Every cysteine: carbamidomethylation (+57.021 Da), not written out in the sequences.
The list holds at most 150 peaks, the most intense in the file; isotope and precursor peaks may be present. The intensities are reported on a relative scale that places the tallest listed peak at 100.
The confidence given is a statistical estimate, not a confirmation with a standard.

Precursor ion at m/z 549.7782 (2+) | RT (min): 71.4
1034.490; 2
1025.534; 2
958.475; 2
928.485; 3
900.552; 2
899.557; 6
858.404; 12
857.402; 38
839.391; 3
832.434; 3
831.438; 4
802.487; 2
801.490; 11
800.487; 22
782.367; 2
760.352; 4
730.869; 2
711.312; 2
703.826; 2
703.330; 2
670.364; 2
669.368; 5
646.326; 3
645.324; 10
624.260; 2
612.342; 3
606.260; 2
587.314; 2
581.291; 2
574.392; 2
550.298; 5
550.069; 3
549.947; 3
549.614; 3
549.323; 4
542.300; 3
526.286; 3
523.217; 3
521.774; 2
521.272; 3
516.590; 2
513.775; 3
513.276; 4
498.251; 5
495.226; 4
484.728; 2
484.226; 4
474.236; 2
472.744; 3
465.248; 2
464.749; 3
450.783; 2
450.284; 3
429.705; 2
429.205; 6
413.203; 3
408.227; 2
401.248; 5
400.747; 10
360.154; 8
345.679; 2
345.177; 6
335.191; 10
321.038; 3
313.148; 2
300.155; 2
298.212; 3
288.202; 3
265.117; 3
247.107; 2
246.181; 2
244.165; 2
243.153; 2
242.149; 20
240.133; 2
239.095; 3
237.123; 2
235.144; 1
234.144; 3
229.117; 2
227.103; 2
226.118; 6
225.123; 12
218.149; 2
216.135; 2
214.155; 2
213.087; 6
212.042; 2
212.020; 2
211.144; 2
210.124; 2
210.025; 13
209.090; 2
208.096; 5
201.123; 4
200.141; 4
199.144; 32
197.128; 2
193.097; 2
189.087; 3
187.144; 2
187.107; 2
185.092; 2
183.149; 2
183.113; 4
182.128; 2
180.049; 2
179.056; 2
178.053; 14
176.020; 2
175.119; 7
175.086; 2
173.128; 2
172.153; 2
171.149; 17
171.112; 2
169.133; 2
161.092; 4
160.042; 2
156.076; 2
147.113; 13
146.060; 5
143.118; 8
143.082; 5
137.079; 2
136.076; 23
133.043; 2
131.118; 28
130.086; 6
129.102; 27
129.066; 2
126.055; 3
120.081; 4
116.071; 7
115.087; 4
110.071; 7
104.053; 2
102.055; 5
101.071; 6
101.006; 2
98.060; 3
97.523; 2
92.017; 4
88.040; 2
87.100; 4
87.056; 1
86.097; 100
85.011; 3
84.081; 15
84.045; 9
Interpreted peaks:
147.113 y1
234.144 y2
335.191 y3
498.251 y4
645.324 y5
760.352 y6
857.402 y7
429.205 y7^2+
242.149 b2
129.102 y1-H2O
130.086 y1-NH3
216.135 y2-H2O
839.391 y7-H2O
484.226 y8-H2O^2+
225.123 b2-NH3
214.155 a2
360.154 int PDF
523.217 int PDFY
84.045 immonium Q-NH3
84.081 immonium K-NH3
86.097 immonium L/I
88.040 immonium D
101.071 immonium Q
120.081 immonium F
136.076 immonium Y
87.100 immonium L/I iso1
137.079 immonium Y iso1
243.153 b2 iso1
429.705 y7^2+ iso1
484.728 y8-H2O^2+ iso1
646.326 y5 iso1
858.404 y7 iso1
Call: IQPDFYTSK
Est. probability: 0.99
PTMs: none
Elemental formula: C51H75N11O16
Monoisotopic mass: 1097.5393 Da
Precursor error: +2.3 ppm
Bonds covered: 7 of 8
Measured neutral mass: 1097.542 Da
Residues whose order the peaks leave open: I1-Q2

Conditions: Organism of origin: Arabidopsis thaliana. GFP-AGO1 was immunoprecipitated from Arabidopsis seedlings after 1 h heat stress at 37°C and its interacting proteins were identified by mass spectrometry. Enrichment was measured against Col-0 and GFP-only control IPs. Experimental condition: material: seedlings, GFP immunoprecipitate. Protease used: trypsin. Which instrument? Q Exactive Plus.